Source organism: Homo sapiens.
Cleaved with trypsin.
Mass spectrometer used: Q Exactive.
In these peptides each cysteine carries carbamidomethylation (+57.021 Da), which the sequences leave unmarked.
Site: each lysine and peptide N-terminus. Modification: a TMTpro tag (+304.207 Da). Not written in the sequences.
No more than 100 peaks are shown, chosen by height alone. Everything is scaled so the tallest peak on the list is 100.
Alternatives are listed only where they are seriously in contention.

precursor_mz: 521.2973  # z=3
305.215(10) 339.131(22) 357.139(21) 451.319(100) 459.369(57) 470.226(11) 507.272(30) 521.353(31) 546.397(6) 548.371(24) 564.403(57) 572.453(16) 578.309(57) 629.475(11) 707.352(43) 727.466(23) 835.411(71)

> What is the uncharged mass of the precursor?
That works out to 1560.870 Da: (m/z − 1.00728) × 3.

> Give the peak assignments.
451.319 → y1 +K
564.403 → y2 +L
727.466 → y3 +Y
507.272 → b2 +SD
578.309 → b3 +A
707.352 → b4 +E
835.411 → b5 +Q
305.215 → whole tag

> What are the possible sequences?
{"SDAEQYLK": "99%"}